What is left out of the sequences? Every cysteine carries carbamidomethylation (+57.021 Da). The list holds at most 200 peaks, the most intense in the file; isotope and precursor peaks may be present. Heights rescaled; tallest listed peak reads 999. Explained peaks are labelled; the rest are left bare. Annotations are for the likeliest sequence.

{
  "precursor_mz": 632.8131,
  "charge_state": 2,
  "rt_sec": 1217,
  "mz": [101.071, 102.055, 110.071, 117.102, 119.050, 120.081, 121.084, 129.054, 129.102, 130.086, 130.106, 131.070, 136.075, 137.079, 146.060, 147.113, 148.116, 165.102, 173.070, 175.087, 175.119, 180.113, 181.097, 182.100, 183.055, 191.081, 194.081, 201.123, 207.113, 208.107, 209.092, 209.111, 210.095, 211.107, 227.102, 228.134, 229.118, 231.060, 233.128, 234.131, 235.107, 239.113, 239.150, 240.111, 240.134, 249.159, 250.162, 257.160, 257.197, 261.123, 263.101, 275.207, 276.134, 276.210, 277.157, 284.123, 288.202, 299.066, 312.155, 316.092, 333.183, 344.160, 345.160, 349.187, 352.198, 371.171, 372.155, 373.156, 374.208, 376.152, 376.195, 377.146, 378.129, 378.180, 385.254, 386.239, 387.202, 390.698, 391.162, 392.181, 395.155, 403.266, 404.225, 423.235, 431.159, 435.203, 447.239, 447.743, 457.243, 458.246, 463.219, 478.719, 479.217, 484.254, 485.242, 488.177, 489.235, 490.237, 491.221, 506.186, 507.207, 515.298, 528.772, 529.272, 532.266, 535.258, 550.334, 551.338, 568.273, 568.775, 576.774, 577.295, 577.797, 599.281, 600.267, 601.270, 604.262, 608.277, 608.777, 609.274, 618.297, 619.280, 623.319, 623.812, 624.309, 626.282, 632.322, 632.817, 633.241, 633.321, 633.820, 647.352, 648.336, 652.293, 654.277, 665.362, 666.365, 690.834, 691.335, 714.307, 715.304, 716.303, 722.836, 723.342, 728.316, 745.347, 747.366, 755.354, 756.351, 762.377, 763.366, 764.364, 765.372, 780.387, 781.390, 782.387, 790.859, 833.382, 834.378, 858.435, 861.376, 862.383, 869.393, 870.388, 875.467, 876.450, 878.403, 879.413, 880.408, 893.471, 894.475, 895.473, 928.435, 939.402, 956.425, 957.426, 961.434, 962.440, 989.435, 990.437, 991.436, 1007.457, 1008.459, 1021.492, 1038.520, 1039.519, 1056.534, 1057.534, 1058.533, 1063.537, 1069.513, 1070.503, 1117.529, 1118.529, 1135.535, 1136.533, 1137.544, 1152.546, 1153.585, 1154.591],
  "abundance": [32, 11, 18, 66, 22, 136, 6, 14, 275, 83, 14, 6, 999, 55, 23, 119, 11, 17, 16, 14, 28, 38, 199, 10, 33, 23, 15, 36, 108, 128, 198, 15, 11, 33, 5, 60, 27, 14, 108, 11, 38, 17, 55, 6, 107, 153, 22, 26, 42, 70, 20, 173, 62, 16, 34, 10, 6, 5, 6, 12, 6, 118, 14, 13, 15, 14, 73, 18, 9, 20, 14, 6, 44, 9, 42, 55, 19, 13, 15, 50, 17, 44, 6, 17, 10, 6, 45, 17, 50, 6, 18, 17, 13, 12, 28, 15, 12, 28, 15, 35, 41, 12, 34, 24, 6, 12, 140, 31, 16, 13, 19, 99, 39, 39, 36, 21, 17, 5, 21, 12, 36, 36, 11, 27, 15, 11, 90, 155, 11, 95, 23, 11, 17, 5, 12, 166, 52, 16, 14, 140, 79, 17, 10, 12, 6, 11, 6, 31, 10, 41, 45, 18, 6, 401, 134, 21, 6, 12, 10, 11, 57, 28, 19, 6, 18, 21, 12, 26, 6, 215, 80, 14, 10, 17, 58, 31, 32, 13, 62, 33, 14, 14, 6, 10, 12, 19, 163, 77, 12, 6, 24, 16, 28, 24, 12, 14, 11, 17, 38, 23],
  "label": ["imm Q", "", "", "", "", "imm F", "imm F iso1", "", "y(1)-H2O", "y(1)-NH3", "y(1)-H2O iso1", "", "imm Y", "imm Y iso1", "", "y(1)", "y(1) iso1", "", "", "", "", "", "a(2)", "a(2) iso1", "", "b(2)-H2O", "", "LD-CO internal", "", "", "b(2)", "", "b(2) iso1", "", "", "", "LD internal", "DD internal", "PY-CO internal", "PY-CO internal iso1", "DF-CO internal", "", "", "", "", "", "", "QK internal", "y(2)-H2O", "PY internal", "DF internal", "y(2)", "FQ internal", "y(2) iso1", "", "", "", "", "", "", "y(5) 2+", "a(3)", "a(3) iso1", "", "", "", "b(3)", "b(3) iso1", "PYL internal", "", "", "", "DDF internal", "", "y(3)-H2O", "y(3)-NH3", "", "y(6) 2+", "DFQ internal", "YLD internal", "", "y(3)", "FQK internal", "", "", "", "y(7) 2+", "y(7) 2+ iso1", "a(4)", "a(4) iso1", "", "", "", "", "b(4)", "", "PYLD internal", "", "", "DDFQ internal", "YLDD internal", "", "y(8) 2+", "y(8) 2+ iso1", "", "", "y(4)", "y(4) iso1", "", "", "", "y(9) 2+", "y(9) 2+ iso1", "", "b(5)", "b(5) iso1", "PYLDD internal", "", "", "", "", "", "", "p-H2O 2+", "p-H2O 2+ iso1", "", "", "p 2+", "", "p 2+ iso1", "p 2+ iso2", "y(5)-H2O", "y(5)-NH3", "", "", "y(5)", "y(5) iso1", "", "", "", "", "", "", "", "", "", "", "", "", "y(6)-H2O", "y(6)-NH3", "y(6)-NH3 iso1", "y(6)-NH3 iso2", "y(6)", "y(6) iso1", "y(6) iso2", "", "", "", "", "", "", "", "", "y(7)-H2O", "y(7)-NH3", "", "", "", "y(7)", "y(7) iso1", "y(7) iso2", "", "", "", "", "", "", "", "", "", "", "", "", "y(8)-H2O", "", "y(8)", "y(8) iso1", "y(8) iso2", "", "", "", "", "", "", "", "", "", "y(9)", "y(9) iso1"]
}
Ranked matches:
1. [-17.0265]-QPYLDDFQKK, 99%
Mods: cyclisation to pyroglutamate on the N-terminus
Monoisotopic mass: 1263.6136 Da
Error: -1.5 ppm
Matched intensity: 68%
Protein match: Apolipoprotein A-I (APOA1, P02647)
Stretches of unproven order: none

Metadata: Organism(s): Homo sapiens. Sample details: material: high density lipoprotein (HDL) particles; clinical group: chronic heart failure, NYHA class IIIb; fraction: SCX salt step 50 mM; method: 2D SCX/RP LC-MS/MS, Q Exactive. Fragmentation was done with HCD.